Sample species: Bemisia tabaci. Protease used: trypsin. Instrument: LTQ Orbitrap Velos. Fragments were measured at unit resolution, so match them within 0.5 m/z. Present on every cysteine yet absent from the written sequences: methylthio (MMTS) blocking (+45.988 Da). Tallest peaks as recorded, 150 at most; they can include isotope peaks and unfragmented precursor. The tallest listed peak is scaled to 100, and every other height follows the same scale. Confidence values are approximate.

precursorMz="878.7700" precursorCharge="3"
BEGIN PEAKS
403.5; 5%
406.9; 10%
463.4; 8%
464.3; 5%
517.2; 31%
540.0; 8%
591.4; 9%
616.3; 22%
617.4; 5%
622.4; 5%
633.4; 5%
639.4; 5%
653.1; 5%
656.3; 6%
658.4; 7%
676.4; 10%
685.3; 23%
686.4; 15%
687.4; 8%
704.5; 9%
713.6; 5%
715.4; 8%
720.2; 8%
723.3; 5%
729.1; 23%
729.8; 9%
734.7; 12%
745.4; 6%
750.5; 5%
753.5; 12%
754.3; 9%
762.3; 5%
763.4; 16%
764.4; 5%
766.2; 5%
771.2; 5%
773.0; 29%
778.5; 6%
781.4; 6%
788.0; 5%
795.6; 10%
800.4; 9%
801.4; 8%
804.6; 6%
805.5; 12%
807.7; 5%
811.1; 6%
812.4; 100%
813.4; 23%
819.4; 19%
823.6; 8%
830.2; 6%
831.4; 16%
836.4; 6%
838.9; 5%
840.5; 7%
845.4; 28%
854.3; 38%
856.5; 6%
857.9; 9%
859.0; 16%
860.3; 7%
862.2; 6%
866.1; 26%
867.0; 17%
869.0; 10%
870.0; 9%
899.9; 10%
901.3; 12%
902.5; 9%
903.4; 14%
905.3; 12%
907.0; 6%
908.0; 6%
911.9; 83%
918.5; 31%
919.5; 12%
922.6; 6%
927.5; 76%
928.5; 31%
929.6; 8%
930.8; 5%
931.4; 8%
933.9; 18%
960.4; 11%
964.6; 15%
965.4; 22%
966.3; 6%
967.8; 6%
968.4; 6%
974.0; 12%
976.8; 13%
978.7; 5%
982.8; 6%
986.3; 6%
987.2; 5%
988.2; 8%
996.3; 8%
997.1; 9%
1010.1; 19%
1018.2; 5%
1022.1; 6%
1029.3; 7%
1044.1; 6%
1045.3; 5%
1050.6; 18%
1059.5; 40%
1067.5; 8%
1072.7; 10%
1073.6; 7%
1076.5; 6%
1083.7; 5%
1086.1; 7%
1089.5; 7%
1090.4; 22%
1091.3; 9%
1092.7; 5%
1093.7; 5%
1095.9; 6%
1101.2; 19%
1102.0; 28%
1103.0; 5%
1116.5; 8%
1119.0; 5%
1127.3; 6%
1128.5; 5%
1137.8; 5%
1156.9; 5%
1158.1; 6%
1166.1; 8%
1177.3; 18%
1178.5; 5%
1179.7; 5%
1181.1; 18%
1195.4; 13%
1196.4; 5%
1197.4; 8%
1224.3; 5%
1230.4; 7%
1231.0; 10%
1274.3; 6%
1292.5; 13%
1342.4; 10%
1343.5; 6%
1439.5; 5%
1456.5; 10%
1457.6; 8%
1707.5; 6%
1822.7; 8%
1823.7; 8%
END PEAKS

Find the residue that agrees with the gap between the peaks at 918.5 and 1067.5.
The gap equals 149.0 and corresponds to cysteine (C) with methylthio (MMTS) blocking, which has a residue mass of 149.0.

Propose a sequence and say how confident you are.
{"LHIVQLDVCQFDSYDPVVNEVR": "90%"}

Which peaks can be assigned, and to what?
406.9 is y7(2+) | 517.2 is y4 | 591.4 is b5 | 616.3 is y5 | 617.4 is y5+i | 704.5 is b6 | 715.4 is y6 | 729.8 is b12(2+) | 773.0 is b13(2+) | 812.4 is y7 | 813.4 is y7+i | 819.4 is b7 | 845.4 is b14-H2O(2+) | 854.3 is b14(2+) | 859.0 is y14(2+) | 911.9 is b15(2+) | 918.5 is b8 | 919.5 is b8+i | 927.5 is y8 | 928.5 is y8+i | 960.4 is b16(2+) | 1010.1 is b17(2+) | 1059.5 is b18(2+) | 1067.5 is b9 | 1090.4 is y9 | 1091.3 is y9+i | 1116.5 is b19(2+) | 1181.1 is b20(2+) | 1195.4 is b10 | 1196.4 is b10+i | 1231.0 is b21(2+) | 1292.5 is y11 | 1822.7 is b15 | 1823.7 is b15+i

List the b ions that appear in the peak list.
b5, b6, b7, b8, b9, b10, b12, b13, b14, b15, b16, b17, b18, b19, b20 and b21.

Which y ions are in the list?
y4, y5, y6, y7, y8, y9, y11 and y14.

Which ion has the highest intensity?
For m/z 812.4, the assignment is y7: the last 7 residues (PVVNEVR), charge 1+.